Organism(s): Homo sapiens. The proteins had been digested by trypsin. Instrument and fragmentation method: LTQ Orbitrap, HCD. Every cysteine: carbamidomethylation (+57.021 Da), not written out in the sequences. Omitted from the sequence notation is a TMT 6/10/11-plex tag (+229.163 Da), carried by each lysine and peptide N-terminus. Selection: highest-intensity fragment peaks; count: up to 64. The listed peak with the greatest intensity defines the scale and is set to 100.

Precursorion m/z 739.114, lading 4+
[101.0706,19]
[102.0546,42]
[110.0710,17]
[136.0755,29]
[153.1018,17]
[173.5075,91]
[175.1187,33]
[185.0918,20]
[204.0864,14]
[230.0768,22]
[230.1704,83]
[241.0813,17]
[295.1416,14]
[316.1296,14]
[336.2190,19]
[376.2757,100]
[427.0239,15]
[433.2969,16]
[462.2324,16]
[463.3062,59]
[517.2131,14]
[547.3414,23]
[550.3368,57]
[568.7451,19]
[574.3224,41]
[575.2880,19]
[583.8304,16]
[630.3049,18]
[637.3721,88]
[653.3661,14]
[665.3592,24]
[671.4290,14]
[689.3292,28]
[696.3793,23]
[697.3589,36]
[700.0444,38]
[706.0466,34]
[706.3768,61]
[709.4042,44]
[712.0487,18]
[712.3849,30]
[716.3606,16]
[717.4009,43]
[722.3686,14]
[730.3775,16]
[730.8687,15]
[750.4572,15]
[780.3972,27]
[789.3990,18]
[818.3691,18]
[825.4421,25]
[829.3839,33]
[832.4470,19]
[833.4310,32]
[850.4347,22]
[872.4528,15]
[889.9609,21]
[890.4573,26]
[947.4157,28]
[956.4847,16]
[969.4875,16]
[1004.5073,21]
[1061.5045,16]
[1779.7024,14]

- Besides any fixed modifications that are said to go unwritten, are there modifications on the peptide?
  Nope.

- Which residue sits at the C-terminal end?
  Lysine, symbol K.

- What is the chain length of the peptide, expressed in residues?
  It contains 19 residues.

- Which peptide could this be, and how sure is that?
  SEENEEPMETDQNAKEEEK [very likely, 90%]

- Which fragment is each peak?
  y1 at 376.2757, y7++ at 653.3661, y8++ at 717.4009, y10++ at 825.4421, y11++ at 889.9609, b3 at 575.2880, b4 at 689.3292, b5 at 818.3691, b6 at 947.4157, imm(Q) at 101.0706, imm(E) at 102.0546, cleaved tag at 230.1704, y11++ iso1 at 890.4573

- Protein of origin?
  Heat shock 70 kDa protein 4 (HSPA4, P34932), residues 503 to 521.